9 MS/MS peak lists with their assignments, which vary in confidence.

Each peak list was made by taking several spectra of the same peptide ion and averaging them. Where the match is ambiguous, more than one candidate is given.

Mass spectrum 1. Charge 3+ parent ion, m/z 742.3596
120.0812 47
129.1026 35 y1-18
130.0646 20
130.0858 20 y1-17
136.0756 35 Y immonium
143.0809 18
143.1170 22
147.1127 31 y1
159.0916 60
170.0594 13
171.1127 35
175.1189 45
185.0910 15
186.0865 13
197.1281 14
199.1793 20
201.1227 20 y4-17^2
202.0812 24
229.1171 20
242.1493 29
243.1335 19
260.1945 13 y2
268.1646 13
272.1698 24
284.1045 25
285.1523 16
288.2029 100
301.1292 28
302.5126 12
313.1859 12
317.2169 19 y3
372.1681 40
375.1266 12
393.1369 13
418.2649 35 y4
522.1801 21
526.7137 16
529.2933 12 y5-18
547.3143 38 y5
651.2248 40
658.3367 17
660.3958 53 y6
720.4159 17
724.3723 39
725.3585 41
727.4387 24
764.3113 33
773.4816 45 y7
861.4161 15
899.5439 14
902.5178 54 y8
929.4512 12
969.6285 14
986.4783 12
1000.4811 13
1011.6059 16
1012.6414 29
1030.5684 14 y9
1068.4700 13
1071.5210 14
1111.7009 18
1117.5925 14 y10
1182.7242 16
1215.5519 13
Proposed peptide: [Methylthio]-AAPSYEELSNSQELLETGIK
Posterior probability: 99%
Alternative assignments: -
Cleavages seen: 10 of 19

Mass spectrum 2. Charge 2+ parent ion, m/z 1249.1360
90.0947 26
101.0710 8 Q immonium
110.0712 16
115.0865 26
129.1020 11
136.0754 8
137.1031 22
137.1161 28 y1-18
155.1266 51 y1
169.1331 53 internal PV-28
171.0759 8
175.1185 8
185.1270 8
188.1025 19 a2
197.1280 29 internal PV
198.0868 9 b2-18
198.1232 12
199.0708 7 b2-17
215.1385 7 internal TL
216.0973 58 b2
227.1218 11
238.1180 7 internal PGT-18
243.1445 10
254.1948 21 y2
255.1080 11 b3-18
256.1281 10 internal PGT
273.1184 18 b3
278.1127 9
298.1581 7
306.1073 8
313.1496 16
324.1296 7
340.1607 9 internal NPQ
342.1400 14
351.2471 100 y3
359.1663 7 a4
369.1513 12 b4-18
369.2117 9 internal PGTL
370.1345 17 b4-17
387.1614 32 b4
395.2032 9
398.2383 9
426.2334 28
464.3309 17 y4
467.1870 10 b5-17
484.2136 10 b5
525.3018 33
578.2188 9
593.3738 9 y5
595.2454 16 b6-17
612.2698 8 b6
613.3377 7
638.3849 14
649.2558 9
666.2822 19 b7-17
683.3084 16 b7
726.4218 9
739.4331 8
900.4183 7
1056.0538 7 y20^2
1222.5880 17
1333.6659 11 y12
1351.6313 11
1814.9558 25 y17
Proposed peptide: NTGNPQAPGTLIGASR[Label:13C(6)15N(4)]DEDELPVK[Label:13C(6)15N(2)]
Posterior probability: 99%
Alternative assignments: -
Cleavages seen: 12 of 23

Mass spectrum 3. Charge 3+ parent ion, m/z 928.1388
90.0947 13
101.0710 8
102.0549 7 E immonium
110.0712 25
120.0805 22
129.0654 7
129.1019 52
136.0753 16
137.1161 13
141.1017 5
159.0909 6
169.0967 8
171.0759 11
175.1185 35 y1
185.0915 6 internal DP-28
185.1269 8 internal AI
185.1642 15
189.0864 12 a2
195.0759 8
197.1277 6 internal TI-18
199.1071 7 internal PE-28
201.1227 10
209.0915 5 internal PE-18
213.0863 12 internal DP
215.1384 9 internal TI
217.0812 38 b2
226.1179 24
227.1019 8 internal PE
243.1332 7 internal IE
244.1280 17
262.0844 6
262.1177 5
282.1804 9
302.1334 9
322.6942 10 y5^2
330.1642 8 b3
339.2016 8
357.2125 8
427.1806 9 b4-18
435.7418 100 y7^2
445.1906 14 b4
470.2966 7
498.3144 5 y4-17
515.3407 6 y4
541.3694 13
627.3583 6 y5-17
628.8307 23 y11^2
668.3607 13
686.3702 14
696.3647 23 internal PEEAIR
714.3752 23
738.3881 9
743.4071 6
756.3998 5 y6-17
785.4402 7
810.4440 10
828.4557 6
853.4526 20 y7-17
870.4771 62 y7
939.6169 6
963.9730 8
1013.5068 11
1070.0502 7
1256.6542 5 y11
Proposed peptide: TDLDK[Label:13C(6)15N(2)]LVIEM[Oxidation]ETNGTIDPEEAIRR
Posterior probability: 90%
Alternative assignments: -
Cleavages seen: 8 of 23

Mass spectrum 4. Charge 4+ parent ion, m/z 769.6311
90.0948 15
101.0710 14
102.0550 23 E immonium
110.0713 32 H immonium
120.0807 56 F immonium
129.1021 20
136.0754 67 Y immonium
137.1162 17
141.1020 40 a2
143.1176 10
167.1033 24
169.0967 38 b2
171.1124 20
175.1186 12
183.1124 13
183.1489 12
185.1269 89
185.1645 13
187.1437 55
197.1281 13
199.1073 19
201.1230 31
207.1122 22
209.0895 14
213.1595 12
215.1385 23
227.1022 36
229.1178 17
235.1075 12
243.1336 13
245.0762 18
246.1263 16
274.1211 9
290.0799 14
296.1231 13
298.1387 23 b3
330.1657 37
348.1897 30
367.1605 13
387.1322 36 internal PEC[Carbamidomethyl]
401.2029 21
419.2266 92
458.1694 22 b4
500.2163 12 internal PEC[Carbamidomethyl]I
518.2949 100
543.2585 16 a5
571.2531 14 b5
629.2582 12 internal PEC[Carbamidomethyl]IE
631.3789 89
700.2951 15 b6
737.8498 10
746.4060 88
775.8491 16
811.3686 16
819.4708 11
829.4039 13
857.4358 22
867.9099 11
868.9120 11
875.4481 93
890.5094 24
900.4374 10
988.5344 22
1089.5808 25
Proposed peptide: APEC[Carbamidomethyl]IEFANKH[Carbamidomethyl]NM[Carbamidomethyl]ALVTIEDLVAYR[Carbamidomethyl]
Posterior probability: 25%
Alternative assignments: APEC[Carbamidomethyl]IEFANK[Carbamidomethyl]HNM[Carbamidomethyl]ALVTIEDLVAYR[Carbamidomethyl], 20%; APEC[Carbamidomethyl]IEFANK[Carbamidomethyl]H[Carbamidomethyl]NMALVTIEDLVAYR[Carbamidomethyl], 15%; APEC[Carbamidomethyl]IEFANKHNM[Carbamidomethyl]ALVTIE[Carbamidomethyl]DLVAYR[Carbamidomethyl], 5%; something else, 35%
These differ only in where the modification sits.

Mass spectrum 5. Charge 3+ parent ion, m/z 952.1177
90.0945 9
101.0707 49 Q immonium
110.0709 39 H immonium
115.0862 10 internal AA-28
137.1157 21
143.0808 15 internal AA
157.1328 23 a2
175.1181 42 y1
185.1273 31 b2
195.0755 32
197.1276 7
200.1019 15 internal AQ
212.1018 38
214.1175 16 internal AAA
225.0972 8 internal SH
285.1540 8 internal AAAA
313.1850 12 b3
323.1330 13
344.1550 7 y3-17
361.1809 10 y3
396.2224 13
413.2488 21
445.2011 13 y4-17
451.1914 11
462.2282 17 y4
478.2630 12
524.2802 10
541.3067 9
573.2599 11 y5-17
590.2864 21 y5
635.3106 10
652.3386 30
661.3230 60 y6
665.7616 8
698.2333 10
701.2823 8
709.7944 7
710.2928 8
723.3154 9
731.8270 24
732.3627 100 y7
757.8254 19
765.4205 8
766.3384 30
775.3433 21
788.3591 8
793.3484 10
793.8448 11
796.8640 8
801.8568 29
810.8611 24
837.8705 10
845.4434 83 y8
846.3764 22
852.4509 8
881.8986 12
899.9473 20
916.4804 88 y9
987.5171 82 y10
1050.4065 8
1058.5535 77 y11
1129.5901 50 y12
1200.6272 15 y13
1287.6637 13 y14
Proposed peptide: LAQM[Carbamidomethyl]QQLSHQDDDSAAAAALAAQTGER
Posterior probability: 55%
Alternative assignments: LAQMQQLSH[Carbamidomethyl]QDDDSAAAAALAAQTGER, 30%; something else, 15%
These differ only in where the modification sits.

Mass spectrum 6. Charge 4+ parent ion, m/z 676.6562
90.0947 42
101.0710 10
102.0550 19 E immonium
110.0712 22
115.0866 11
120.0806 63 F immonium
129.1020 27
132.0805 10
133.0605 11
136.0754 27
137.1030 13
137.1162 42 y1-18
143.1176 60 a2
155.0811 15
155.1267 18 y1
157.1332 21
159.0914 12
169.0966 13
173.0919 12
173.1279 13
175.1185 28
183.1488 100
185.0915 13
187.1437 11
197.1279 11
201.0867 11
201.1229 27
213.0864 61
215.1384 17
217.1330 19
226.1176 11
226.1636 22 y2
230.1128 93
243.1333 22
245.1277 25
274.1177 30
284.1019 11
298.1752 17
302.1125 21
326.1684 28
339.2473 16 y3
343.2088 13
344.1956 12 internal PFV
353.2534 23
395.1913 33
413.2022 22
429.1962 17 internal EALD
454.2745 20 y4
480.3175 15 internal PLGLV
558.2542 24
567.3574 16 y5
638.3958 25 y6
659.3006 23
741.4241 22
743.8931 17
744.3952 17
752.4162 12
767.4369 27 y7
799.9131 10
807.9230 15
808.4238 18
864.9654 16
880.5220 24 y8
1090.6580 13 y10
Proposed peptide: GLPLGLVTNK[Label:13C(6)15N(2)]PTPFVAPLLEALDIAK[Label:13C(6)15N(2)]
Posterior probability: 90%
Alternative assignments: -
Cleavages seen: 9 of 25

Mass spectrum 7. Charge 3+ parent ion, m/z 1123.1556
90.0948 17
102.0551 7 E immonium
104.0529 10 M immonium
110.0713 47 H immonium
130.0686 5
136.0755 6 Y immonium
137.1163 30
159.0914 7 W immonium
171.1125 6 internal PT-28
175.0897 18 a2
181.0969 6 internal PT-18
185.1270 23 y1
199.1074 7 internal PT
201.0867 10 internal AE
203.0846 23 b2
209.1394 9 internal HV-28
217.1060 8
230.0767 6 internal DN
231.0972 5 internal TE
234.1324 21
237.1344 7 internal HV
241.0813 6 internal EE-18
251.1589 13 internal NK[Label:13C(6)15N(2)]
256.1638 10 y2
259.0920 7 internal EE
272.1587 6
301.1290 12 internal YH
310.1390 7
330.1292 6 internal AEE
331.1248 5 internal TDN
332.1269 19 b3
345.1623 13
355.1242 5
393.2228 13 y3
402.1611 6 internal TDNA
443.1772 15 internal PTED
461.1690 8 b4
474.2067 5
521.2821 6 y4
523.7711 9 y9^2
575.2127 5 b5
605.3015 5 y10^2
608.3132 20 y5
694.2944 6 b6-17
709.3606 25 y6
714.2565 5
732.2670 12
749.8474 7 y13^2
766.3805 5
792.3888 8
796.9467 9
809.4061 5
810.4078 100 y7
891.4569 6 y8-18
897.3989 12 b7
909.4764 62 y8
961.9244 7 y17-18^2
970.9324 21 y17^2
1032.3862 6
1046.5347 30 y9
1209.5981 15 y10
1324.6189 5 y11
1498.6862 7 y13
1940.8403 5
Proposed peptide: MAEENK[Label:13C(6)15N(2)]WTDNAEPTEDSSDYHVTTSQHAR[Label:13C(6)15N(4)]
Posterior probability: 99%
Alternative assignments: -
Cleavages seen: 18 of 28

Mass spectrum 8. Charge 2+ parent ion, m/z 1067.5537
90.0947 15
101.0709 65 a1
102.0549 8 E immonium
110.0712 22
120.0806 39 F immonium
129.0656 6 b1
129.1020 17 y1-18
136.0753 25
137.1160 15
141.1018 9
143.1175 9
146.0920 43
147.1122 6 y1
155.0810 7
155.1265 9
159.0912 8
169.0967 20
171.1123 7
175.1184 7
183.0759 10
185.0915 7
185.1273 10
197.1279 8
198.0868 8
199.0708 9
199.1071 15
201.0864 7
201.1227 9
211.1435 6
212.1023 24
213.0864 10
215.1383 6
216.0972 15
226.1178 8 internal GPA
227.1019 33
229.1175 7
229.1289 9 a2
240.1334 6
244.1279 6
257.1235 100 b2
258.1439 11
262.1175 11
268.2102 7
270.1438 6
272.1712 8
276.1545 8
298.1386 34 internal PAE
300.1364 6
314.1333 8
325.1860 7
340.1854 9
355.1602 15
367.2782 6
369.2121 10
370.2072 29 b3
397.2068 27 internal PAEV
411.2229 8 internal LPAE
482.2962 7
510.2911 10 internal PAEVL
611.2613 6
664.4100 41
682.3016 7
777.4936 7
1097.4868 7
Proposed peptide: [Carbamidomethyl]-AQIFNFSSGPAM[Carbamidomethyl]LPAEVLK
Posterior probability: 55%
Alternative assignments: something else, 45%

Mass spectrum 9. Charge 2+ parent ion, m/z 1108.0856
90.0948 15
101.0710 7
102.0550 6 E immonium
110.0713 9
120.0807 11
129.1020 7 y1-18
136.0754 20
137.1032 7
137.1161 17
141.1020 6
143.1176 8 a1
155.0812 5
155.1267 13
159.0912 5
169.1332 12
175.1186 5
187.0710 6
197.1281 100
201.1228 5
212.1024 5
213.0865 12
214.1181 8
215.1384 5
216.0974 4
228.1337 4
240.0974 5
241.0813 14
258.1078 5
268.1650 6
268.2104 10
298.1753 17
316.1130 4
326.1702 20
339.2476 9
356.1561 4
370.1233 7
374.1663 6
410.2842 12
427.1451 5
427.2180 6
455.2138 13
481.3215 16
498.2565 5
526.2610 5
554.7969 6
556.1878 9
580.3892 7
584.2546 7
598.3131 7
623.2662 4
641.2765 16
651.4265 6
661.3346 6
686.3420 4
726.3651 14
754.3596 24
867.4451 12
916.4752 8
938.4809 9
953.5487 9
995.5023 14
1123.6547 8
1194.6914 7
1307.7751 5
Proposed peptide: [Carbamidomethyl]-LM[Carbamidomethyl]EEEGILAGISSGAAVAAALK
Posterior probability: 15%
Alternative assignments: LM[Carbamidomethyl]E[Carbamidomethyl]EEGILAGISSGAAVAAALK, 10%; LM[Carbamidomethyl]EE[Carbamidomethyl]EGILAGISSGAAVAAALK, 10%; LM[Carbamidomethyl]EEE[Carbamidomethyl]GILAGISSGAAVAAALK, 10%; something else, 55%
These differ only in where the modification sits.

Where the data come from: Organism of origin: Escherichia coli. Fragmented using HCD.